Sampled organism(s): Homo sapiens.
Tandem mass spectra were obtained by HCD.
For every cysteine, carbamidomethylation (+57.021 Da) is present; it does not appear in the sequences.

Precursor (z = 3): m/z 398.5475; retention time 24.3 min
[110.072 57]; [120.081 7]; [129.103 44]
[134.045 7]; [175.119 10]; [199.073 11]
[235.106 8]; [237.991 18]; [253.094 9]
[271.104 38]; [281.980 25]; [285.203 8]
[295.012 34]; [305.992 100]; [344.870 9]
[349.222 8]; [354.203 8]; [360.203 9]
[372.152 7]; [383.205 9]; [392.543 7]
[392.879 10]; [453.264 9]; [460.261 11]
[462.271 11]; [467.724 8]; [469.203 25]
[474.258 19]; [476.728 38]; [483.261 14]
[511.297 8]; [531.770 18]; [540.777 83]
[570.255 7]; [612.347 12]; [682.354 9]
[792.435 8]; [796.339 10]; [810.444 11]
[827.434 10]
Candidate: LKRPETPTHD
Assignment confidence: 99%
Modifications: none | Precursor mass error: +0.5 ppm | Intensity explained: 50% | Cleavages seen: 8 of 9 | Protein: Protein phosphatase 1 regulatory subunit 15A (PPP1R15A, O75807) | Position in protein: 535-544 | Observed mass: 1192.621 Da | Order taken from the database: P4-E5
What each peak is: y1 134.045, y2 271.104, y3 372.152, y4 469.203, y4++ 235.106, y5 570.255, y7 796.339, y8++ 476.728, y9++ 540.777, b8++ 462.271, y2-H2O 253.094, y8-H2O++ 467.724, y9-H2O++ 531.770, b8-H2O++ 453.264, parent-H2O+++ 392.543, int(KR) 285.203, int(RPE) 383.205, int(KRPE) 511.297, imm H 110.072, parent-H2O+++ iso1 392.879